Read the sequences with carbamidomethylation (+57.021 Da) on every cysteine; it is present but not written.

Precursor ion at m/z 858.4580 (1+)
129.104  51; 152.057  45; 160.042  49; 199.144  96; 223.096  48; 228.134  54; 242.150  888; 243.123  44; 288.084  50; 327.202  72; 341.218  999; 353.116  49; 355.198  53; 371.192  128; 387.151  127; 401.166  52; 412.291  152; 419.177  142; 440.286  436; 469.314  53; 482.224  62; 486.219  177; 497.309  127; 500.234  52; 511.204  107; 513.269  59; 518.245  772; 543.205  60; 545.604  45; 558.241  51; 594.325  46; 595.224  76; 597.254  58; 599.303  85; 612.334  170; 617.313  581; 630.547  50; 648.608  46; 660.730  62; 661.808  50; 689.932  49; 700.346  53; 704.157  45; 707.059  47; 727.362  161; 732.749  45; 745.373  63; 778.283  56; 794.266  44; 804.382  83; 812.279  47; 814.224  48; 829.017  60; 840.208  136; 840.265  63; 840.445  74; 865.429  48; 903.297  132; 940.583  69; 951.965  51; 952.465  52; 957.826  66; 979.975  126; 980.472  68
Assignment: IQVVGDDL
Match confidence: almost certain
Could also be: none in contention
Mods: none
Formula: C37H63N9O14
Calculated monoisotopic mass: 857.4494 Da
Precursor error: +1.5 ppm
Explained intensity: 67%
Bond coverage: 7 of 7
Taxon: Homo sapiens
Fragment matches:
341.22	b3
242.15	b2
518.25	y5
617.31	y6
440.29	b4
612.33	b6
727.36	b7
412.29	a4
419.18	y4
371.19	VVGD internal
387.15	VGDD internal
497.31	b5
199.14	VV internal
599.30	y6-H2O
840.45	p-H2O
327.20	QVV internal
745.37	y7
228.13	QV internal
469.31	a5
500.23	y5-H2O
401.17	y4-H2O
288.08	GDD internal
594.33	b6-H2O

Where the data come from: The specimen is from Homo sapiens. No protease was added before measurement. The peptide ions were fragmented by HCD.